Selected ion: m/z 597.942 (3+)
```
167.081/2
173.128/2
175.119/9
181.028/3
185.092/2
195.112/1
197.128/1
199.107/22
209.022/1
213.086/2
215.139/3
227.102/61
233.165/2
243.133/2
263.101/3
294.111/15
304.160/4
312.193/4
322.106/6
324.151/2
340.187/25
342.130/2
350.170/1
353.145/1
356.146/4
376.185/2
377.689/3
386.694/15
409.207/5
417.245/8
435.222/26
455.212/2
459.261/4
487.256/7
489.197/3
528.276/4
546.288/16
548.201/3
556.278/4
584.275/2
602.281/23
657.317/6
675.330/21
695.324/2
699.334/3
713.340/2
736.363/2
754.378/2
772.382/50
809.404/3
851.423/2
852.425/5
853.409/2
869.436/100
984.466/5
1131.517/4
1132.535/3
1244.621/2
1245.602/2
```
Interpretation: C(+47.98)GLPEIFDPPEELER 0.85
Chemical formula: C77H118N18O29S
Calculated monoisotopic mass: 1790.8033 Da
Bonds covered: 11 of 14
Measured neutral mass: 1790.804 Da
Residues whose order the peaks leave open: C1-G2, P4-E5, I6-F7
Peak annotations: 869.436: y7+, 227.102: internal PE, 772.382: y6+, 435.222: y7++, 340.187: internal LPE, 602.281: internal PEIFD, 199.107: internal PE-CO, 675.330: y5+, 546.288: y4+, 294.111: a3+, 386.694: y6++, 175.119: y1+, 417.245: y3+, 487.256: internal PEIF, 322.106: b3+, 657.317: y5-H2O+, 984.466: y8+, 356.146: internal PEE, 528.276: y4-H2O+, 304.160: y2+, 215.139: internal EI-CO, 699.334: internal PEIFDP, 548.201: b5+, 377.689: y6-H2O++, 263.101: internal FD, 181.028: a2+, 376.185: internal IFD, 1244.621: y10+, 695.324: internal PPEELE, 185.092: internal DP-CO, 851.423: y7-H2O+, 243.133: internal EI, 754.378: y6-H2O+, 213.086: internal DP, 209.022: b2+, 195.112: internal PP

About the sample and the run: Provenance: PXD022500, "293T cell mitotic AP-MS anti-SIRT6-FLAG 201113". Species of origin: Homo sapiens. The sample: strain: HEK293T; material: cells; treatment: paclitaxel (mitotic arrest); time: mitosis; medium: DMEM with 10% fetal bovine serum; extract: anti-FLAG immunoprecipitation, in-gel digest. Cleaved with trypsin. The mass spectrometer used was Q Exactive HF, with HCD as the fragmentation method.